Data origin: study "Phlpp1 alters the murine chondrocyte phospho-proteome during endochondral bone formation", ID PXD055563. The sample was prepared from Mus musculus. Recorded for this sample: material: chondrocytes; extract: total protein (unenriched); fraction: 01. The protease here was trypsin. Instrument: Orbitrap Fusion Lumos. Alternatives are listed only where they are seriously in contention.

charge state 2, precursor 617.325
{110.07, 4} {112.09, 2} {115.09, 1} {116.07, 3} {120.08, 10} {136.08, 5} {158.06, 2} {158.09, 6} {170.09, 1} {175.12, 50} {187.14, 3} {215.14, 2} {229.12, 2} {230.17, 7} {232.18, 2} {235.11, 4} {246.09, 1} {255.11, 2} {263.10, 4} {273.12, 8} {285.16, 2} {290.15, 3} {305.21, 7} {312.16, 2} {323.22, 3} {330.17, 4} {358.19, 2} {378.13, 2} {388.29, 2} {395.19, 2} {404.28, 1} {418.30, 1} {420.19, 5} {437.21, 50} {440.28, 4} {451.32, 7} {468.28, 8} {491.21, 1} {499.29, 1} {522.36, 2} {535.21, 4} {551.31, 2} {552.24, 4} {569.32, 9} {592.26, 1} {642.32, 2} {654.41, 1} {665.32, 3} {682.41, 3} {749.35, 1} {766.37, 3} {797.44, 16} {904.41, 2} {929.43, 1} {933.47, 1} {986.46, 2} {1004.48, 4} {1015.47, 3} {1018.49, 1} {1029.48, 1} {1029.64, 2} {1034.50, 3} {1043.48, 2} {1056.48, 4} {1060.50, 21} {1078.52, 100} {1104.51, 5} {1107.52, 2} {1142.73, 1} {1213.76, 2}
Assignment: [TMTpro]-YTLDFDR
Confidence: high, 99%
PTMs: a TMTpro tag on the N-terminus; Calculated mass: 1232.6362 Da; Bonds covered: 6 of 6; Protein match: Aggrecan core protein (Acan, Q61282); Position in protein: 164-170; Species: Mus musculus
Peaks accounted for:
y3 437.21
y1 175.12
b4 797.44
immonium F 120.08
b2 569.32
b1 468.28
y2-NH3 273.12
whole tag 305.21
y1-NH3 158.09
y3-NH3 420.19
immonium Y 136.08
y4 552.24
y4-NH3 535.21
internal DF-CO 235.11
internal TLD 330.17
internal DF 263.10
a1 440.28
y2 290.15
y6 766.37
b3 682.41
y5 665.32
internal TL-CO 187.14
immonium R-NH3 112.09
internal TLD-H2O 312.16
b2-H2O 551.31
internal TL 215.14
internal LD 229.12
internal DFD 378.13
y6-NH3 749.35
internal LDFD 491.21
a3 654.41